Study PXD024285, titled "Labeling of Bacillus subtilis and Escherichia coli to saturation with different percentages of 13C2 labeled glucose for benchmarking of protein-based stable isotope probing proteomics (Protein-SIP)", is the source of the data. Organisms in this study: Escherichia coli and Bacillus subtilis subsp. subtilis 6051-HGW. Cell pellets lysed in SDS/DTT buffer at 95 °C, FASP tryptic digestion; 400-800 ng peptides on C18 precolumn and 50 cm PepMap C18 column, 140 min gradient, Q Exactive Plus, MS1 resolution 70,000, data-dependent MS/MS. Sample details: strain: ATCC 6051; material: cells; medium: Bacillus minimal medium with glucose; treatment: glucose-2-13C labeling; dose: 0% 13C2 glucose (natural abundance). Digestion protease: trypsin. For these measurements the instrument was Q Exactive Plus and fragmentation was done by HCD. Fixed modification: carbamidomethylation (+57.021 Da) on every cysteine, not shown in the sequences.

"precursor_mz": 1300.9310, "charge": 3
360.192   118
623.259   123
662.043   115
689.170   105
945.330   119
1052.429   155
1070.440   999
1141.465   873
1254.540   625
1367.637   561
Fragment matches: {"360.192": "internal-PVY", "623.259": "y6", "1052.429": "y10-H2O", "1070.440": "y10", "1141.465": "y11", "1254.540": "y12", "1367.637": "y13"}
Interpretation: YDANGEPNPEFELNQPVYQGASILIAGENFGCGSSR [toss-up]
Neutral mass: 3899.771 Da